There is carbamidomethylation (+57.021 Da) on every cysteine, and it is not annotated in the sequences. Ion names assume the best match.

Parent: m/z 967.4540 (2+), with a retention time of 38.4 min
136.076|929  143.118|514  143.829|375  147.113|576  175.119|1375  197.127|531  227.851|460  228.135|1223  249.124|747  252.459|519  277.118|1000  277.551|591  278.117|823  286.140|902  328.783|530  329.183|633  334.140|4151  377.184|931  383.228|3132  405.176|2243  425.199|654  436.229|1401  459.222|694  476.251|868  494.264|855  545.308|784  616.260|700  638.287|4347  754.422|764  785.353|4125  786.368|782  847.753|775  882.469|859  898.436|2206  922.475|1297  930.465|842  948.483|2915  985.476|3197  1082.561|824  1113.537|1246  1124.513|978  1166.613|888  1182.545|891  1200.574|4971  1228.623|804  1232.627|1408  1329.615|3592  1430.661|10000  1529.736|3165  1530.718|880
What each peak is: 175.119 y1 | 228.135 GAV internal | 249.124 a2 | 277.118 b2 | 329.183 QSL internal | 334.140 b3 | 377.184 a4 | 405.176 b4 | 436.229 y3 | 476.251 QSLF internal | 638.287 y5 | 785.353 y6 | 898.436 y7 | 985.476 y8 | 1113.537 y9 | 1182.545 y10-H2O | 1200.574 y10 | 1329.615 y11 | 1430.661 y12 | 1529.736 y13
Candidate: FEGAVTESQSLFSDNFR
Match confidence: very high, 99%
Modified residues: none
Error: +4.2 ppm
Backbone bonds with an ion: 13 of 16
Protein match: CCR4-NOT transcription complex subunit 4 (CNOT4, O95628)
Measured neutral mass: 1932.893 Da
Stretches of unproven order: F1-E2, S13-D14, N15-F16

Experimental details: Origin (species): Homo sapiens. Sample conditions: run type: fraction series; strain: Hep3B; material: cells; health: hepatocellular carcinoma; method: Q Exactive, data-dependent LC-MS/MS; fraction: fraction 7. Fragmentation was carried out by HCD.